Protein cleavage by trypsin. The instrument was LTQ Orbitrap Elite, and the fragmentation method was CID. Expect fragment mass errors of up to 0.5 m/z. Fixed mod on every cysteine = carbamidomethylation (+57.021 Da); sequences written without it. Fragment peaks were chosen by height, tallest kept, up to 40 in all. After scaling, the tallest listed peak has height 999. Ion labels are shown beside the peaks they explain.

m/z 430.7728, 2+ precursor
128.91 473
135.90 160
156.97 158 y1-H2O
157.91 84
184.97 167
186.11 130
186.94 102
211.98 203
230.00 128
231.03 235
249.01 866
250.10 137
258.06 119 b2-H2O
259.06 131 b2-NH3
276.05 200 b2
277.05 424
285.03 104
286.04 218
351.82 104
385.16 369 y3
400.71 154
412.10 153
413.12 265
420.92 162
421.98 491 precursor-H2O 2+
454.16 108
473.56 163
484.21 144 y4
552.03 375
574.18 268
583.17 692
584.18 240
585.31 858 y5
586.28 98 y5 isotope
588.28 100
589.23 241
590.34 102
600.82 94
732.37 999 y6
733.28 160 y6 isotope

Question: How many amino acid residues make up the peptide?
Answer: Residues: 7.

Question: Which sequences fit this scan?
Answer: KFTVPLR (prob. 99%)

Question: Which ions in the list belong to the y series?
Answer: y3, y4, y5 and y6.